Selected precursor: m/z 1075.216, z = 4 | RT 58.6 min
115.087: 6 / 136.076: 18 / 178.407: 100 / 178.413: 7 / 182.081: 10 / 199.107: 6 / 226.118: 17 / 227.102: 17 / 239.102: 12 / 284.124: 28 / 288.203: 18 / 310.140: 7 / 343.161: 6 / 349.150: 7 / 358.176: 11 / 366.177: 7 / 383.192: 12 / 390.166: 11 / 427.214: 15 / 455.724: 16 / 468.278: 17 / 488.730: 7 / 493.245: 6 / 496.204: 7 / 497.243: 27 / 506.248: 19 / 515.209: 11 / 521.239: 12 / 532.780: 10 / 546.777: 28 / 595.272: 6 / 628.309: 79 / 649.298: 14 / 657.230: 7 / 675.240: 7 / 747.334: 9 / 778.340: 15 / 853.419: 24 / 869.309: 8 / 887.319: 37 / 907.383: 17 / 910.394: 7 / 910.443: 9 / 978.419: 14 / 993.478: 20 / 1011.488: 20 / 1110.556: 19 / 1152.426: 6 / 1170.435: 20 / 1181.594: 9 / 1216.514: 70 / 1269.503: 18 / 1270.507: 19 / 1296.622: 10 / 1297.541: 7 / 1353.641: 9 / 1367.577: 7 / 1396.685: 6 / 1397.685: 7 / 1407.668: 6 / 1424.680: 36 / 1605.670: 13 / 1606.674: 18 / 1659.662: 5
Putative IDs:
#1 [+304.2071]-YC[+57.0215]PQGTVADGAPSGTGDC[+57.0215]PDPGEVPEYPPYYQEEAGY: 90%
Mods: a TMTpro tag on the N-terminus, carbamidomethylation on C2 and carbamidomethylation on C18 | Formula: C182[13C]7H266N42[15N]2O67S2 | Monoisotopic mass: 4296.8377 Da | Matched intensity: 54% | Backbone bonds with an ion: 15 of 36 | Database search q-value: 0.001 | Protein match: Calponin-2 (CNN2, Q99439) | Location: 273-309 | Neutral mass: 4296.835 Da | Order not shown by the fragments: P3-Q4, P12-V24, P25-Y27, P28-E34
Assigned peaks:
| m/z | ion |
|---|---|
| 136.076 | imm(Y) |
| 182.081 | y1 |
| 226.118 | int. GAP |
| 239.102 | y2 |
| 284.124 | int. PGE |
| 310.140 | y3 |
| 343.161 | int. VADG |
| 358.176 | int. YPP |
| 383.192 | int. PGEV |
| 390.166 | int. PEY |
| 468.278 | b1 |
| 496.204 | int. PDPGE |
| 515.209 | int. PSGTGD |
| 521.239 | int. YPPY |
| 595.272 | int. PDPGEV |
| 628.309 | b2 |
| 649.298 | int. PPYYQ |
| 747.334 | int. PEYPPY |
| 778.340 | int. PPYYQE |
| 853.419 | b4 |
| 910.443 | b5 |
| 993.478 | b6-H2O |
| 1011.488 | b6 |
| 1110.556 | b7 |
| 1181.594 | b8 |
| 1216.514 | y10 |
| 1296.622 | b9 |
| 1353.641 | b10 |
| 1396.685 | a11 |
| 1397.685 | a11 13C |
| 1424.680 | b11 |
| 1605.670 | y13 |
| 1606.674 | y13 13C |

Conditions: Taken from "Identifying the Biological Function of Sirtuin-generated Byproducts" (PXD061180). The sample was prepared from Homo sapiens. Recorded for this sample: strain: HCT116; material: cell lysate; extract: soluble fraction after 48-58 °C heat gradient; multiplexed treatments: water control, O-acetyl-ADP-ribose, ADP-ribose, nicotinamide, NAD, AMP (1 mM each). Proteins were digested with trypsin. Instrument: Orbitrap Fusion Lumos (fragmentation by HCD).